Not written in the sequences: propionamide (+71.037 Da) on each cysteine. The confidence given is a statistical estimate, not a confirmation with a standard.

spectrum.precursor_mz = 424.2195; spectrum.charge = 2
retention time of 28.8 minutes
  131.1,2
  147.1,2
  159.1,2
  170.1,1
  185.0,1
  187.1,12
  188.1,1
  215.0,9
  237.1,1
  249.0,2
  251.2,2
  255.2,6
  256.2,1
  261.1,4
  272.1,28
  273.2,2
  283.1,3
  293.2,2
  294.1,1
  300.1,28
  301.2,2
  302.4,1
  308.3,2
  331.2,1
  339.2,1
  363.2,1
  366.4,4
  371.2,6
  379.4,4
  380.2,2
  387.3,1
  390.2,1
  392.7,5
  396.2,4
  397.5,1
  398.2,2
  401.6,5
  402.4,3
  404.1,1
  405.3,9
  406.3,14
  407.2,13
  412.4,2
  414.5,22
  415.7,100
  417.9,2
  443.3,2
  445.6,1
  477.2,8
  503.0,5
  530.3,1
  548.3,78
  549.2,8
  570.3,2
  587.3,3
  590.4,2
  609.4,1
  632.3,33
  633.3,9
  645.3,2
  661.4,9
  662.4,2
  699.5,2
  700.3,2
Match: WLASENK
ID confidence: confident, 99%
Modified residues: none
Formula: C38H58N10O12
Precursor mass error: +1.0 ppm
Matched intensity: 56%
Bond coverage: 4 of 6
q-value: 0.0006
Source protein: Isoleucine--tRNA ligase (ileS, Q182V2)
Residues: 369-375
Species: Clostridioides difficile
Ions assigned:
261.1: y2
477.2: y4
548.3: y5
661.4: y6
300.1: b2
371.2: b3
587.3: b5
272.1: a2
415.7: parent-H2O^2
549.2: y5 M+1
662.4: y6 M+1

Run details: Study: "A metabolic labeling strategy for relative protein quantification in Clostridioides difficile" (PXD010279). Derived from Clostridioides difficile 630. Cytosolic protein from sonicated cells, 14N sample mixed 1:1 with 15N heavy standard, SDS-PAGE with 10 gel slices, in-gel trypsin digestion, iRT peptides; nanoLC C18 80 min gradient, LTQ Orbitrap Velos Pro, top-20 DDA. Sample details: strain: 630Δerm; material: cells; extract: cytosolic protein fraction; medium: brain heart infusion (BHI) complex medium; time: late exponential phase; internal standard: 15N-labelled cells grown on 15N-CDCM. The sample was digested using trypsin. Setup: LTQ Orbitrap Velos, CID. Fragments were measured at unit resolution, so match them within 0.5 m/z.